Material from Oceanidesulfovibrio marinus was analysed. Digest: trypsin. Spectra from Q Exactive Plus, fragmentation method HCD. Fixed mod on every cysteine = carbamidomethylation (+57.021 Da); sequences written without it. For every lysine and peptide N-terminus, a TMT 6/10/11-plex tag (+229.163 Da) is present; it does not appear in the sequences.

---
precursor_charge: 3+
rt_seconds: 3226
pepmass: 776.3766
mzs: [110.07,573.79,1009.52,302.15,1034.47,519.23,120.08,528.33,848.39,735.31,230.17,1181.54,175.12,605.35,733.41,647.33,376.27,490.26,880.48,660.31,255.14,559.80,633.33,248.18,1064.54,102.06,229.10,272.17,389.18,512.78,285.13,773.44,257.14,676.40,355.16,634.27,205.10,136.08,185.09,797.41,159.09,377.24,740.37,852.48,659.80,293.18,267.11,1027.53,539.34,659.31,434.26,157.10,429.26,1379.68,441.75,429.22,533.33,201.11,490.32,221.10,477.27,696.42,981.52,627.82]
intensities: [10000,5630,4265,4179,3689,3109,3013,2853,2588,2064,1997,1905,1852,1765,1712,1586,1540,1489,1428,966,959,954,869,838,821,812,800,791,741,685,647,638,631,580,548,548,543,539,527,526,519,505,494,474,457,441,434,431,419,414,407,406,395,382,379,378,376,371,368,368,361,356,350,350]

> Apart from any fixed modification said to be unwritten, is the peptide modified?
No, none.

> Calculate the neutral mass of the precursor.
Neutral mass = 3 × (m/z − 1.00728) = 2326.108 Da.

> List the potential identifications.
FIDAGFEHFWLTDSCPR, probability 99%

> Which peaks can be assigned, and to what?
  110.07 Imm-H
  573.79 b8²⁺
  1009.52 b7
  1034.47 y8
  519.23 y4
  120.08 Imm-F
  848.39 y7
  735.31 y6
  230.17 intact tag
  1181.54 y9
  175.12 y1
  605.35 b3
  733.41 b5
  647.33 b9²⁺
  880.48 b6
  255.14 y2-NH3
  102.06 Imm-E
  272.17 y2
  285.13 internal HF
  257.14 internal HF-CO
  634.27 y5
  205.10 internal GF
  159.09 Imm-W
  377.24 b1
  740.37 b10²⁺
  852.48 a6
  659.80 y10²⁺
  267.11 internal EH
  490.32 b2
  981.52 a7

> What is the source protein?
Ribose-phosphate pyrophosphokinase N-terminal domain-containing protein (DQK91_15305, A0A6P1ZEY5), residues 260 to 276; it is shared, with other genes numbering 1.